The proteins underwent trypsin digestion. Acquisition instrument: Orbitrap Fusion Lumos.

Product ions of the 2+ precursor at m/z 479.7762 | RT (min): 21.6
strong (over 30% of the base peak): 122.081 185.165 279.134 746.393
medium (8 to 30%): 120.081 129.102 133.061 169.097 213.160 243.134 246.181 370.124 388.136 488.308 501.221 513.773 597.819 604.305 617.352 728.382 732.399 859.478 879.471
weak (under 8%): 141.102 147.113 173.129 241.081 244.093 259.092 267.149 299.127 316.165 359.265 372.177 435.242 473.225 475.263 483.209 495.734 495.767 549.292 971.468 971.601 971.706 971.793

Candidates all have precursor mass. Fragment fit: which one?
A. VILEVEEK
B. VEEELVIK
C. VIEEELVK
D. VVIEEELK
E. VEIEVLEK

Selected: C, VIEEELVK. The counts of b and y ions that match are 4 for A, 3 for B, 8 for C, 2 for D and 4 for E.

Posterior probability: 99%
Annotation:
y1-H2O 129.102
y1 147.113
a2 185.165
b2 213.160
y2 246.181
y3 359.265
EEE-H2O internal 370.124
IEE internal 372.177
EEE internal 388.136
y4 488.308
IEEE internal 501.221
y5 617.352
y6-H2O 728.382
y6 746.393
y7 859.478